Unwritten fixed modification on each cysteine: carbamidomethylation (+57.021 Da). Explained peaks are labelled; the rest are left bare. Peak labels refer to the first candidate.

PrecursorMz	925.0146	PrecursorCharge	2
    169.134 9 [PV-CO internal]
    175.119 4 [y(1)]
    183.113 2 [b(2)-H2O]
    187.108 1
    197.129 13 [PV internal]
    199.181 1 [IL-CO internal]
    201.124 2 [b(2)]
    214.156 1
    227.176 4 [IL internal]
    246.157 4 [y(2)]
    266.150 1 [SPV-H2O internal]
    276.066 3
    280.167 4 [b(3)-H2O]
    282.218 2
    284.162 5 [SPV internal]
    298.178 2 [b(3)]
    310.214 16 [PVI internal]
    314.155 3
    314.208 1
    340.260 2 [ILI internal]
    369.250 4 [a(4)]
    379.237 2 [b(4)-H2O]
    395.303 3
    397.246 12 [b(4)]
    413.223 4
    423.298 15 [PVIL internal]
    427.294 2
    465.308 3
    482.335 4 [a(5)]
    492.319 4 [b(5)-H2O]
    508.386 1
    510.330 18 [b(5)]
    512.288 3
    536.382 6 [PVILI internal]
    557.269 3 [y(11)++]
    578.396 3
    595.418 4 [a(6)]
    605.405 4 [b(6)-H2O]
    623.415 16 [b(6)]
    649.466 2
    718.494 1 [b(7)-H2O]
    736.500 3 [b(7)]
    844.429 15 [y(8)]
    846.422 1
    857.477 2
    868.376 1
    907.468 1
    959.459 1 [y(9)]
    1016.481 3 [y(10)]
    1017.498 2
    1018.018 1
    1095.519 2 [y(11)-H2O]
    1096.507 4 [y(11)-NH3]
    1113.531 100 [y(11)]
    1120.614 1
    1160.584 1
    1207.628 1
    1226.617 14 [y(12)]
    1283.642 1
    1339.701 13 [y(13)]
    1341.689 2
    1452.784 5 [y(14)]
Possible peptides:
#1 LSPVILIPGDGGNQLEAR (prob. 99%)
Mods: none
Matched intensity: 87%
Bond coverage: 11 of 17
Protein's organism: Bombyx mori
Cleavage: one end was not made by the enzyme
Order taken from the database: L1-S2, G11-E16

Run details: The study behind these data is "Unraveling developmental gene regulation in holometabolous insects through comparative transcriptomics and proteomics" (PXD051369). The material is from Bombyx mori. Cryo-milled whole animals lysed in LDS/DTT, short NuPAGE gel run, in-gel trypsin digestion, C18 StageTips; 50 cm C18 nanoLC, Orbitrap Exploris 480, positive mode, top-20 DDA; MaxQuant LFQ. Experimental condition: material: whole animal; time: pupa, day 3 post-pupation; stage: pupa. Proteins were subjected to digestion with trypsin. Note that the data were acquired on Orbitrap Exploris 480 with HCD fragmentation.